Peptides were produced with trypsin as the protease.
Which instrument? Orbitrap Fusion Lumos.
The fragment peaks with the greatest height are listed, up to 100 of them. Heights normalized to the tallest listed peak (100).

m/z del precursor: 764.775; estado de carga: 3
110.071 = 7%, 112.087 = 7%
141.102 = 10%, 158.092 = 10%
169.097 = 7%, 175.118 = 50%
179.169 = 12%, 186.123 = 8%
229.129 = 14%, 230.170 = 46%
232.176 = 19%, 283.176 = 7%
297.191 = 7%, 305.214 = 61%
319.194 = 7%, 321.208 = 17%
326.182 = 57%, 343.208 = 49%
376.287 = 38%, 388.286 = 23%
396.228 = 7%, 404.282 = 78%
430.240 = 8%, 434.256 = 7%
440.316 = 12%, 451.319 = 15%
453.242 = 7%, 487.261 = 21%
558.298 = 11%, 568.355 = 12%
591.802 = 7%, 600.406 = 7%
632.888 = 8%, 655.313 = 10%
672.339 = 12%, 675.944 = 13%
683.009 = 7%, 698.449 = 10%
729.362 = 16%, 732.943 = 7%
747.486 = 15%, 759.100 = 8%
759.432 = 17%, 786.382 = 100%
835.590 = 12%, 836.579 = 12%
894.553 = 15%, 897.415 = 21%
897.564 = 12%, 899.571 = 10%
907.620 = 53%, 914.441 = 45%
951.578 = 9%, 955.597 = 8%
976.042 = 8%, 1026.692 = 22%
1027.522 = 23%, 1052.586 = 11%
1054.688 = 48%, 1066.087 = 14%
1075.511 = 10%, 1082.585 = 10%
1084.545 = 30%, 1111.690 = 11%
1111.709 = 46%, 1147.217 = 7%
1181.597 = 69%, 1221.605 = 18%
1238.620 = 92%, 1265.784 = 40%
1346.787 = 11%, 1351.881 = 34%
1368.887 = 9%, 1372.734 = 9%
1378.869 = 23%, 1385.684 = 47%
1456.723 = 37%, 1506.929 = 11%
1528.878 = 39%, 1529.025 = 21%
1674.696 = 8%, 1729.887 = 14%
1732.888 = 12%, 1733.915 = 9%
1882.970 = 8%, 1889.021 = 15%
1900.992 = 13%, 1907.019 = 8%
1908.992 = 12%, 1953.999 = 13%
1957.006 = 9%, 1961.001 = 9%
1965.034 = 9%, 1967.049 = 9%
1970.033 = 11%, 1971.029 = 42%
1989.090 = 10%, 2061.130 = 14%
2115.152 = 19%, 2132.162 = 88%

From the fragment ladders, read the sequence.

Taking the precursor at m/z 764.775 with its charge of 3+, we get a neutral mass of 2291.303 Da.

We read the y series from the C-terminus, starting from water plus a proton (19.018):
y1 175.118: +156.100 = R
y3 343.208: +168.090 = possibly A + P
y4 430.240: +87.032 = S
y5 487.261: +57.021 = G
y6 558.298: +71.037 = A
y7 672.339: +114.041 = N
y8 729.362: +57.023 = G
y9 786.382: +57.020 = G
y10 914.441: +128.059 = Q
y11 1027.522: +113.081 = L/I
y12 1084.545: +57.023 = G
y13 1181.597: +97.052 = P
y14 1238.620: +57.023 = G
y15 1385.684: +147.064 = F
y16 1456.723: +71.039 = A
y17 1889.021: +432.298 = K(+304.21)
Remainder from the last y ion to MH+: 403.29 = V with the terminal +304.21

Stepping through the b ions from the N-terminus, beginning from a proton (1.007):
b1 404.282: +403.275 = V with the terminal +304.21
b2 836.579: +432.297 = K(+304.21)
b3 907.620: +71.041 = A
b4 1054.688: +147.068 = F
b5 1111.709: +57.021 = G
b7 1265.784: +154.075 = possibly G + P
b8 1378.869: +113.085 = L/I
b9 1506.929: +128.060 = Q

That gives (+304.21)-VK(+304.21)AFGPGLQGGNAGS[168.090 Da]R; these steps do not settle the rest. Read L as L or I.

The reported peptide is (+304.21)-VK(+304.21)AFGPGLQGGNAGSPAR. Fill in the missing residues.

PA accounts for the 168.090 gap (calc. 168.090).
Its calculated mass is 2291.300 Da, and the precursor gives 2291.303.

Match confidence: firm
Marked peaks:
- 112.09: immonium R-NH3
- 141.10: internal PA-CO
- 158.09: y1-NH3
- 169.10: internal PA
- 175.12: y1
- 229.13: y2-NH3
- 305.21: intact tag
- 326.18: y3-NH3
- 343.21: y3
- 376.29: a1
- 404.28: b1
- 430.24: y4
- 453.24: internal PGLQG
- 487.26: y5
- 558.30: y6
- 655.31: y7-NH3
- 672.34: y7
- 729.36: y8
- 759.10: parent-NH3^3
- 759.43: parent-NH3^3 M+1
- 786.38: y9
- 836.58: b2
- 897.42: y10-NH3
- 907.62: b3
- 914.44: y10
- 1026.69: a4
- 1027.52: y11
- 1054.69: b4
- 1084.55: y12
- 1111.71: b5
- 1181.60: y13
- 1238.62: y14
- 1265.78: b7
- 1378.87: b8
- 1385.68: y15
- 1456.72: y16
- 1506.93: b9
- 1889.02: y17